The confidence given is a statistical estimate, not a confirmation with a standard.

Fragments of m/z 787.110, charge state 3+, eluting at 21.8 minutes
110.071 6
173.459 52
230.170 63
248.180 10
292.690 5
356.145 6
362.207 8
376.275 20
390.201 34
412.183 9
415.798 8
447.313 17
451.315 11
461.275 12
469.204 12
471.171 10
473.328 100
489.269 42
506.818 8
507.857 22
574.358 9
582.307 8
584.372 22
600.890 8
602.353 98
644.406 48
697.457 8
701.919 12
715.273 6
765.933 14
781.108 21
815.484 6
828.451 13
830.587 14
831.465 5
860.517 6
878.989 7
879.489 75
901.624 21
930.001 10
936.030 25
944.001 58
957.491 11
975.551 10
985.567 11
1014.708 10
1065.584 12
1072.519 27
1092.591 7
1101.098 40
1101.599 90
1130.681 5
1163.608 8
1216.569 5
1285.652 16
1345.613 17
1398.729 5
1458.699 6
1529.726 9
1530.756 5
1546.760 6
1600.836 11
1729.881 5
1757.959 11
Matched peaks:
376.275: y1
473.328: y2
830.587: y3
415.798: y3++
901.624: y4
451.315: y4++
1014.708: y5
507.857: y5++
600.890: y7++
644.406: y8++
701.919: y9++
1757.959: y12
879.489: y12++
936.030: y13++
985.567: y14++
390.201: b1
489.269: b2
602.353: b3
828.451: b5
957.491: b6
1072.519: b7
1216.569: b9
1345.613: b10
1458.699: b11
1529.726: b12
944.001: b13++
362.207: a1
461.275: a2
574.358: a3
781.108: prec-H2O+++
356.145: internal PEE
471.171: internal PEED
230.170: intact tag
Top candidate: [TMT6plex]-C[Carbamidomethyl]VLPEEDSGELAK[TMT6plex]PK[TMT6plex]
Match confidence: confident, 99%
Modifications: a TMT 6/10/11-plex tag on the N-terminus, carbamidomethylation on C1, a TMT 6/10/11-plex tag on K13 and a TMT 6/10/11-plex tag on K15 | Formula: C95[13C]12H178N21[15N]3O32S | Intensity explained: 66% | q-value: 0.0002 | Organism: Homo sapiens | Order not fixed by the main ion series: P4-E5

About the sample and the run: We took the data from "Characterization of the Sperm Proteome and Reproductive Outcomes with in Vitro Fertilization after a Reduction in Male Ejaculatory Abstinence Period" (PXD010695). Sample source (organism): Homo sapiens. Protease: trypsin. Setup: Orbitrap Fusion, HCD.